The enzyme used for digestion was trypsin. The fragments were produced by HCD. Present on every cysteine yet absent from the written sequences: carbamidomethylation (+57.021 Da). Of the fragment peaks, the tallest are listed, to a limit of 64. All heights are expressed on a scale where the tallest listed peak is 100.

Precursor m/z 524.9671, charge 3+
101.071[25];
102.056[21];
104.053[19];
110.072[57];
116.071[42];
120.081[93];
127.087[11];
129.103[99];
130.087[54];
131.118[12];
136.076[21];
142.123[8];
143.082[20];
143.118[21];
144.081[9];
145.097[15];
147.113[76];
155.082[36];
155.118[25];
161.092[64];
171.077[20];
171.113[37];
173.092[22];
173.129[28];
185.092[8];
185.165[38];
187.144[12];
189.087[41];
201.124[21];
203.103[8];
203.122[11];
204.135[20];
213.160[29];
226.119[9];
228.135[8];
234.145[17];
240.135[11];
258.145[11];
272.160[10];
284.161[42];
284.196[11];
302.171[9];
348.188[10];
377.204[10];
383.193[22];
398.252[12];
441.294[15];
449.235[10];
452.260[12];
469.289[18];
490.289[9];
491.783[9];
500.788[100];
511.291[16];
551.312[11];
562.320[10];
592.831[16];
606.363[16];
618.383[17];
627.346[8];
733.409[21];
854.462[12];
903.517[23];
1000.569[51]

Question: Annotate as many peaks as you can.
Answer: 147.113 = y1 | 377.204 = y3 | 490.289 = y4 | 618.383 = y5 | 733.409 = y6 | 903.517 = y8 | 452.260 = y8²⁺ | 1000.569 = y9 | 500.788 = y9²⁺ | 551.312 = y10²⁺ | 189.087 = b2 | 302.171 = b3 | 129.103 = y1-H2O | 130.087 = y1-NH3 | 258.145 = y2-H2O | 491.783 = y9-H2O²⁺ | 171.077 = b2-H2O | 284.161 = b3-H2O | 161.092 = a2 | 272.160 = internal VAT | 284.196 = internal LVA | 383.193 = internal PGID | 511.291 = internal PGIDK | 102.056 = immonium E

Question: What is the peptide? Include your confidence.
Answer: TSLVATPGIDKLTEK
P(correct): 0.99
Other contenders: -

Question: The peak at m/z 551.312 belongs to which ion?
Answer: m/z 551.312, ion y10²⁺, the last 10 residues (TPGIDKLTEK), charge 2+.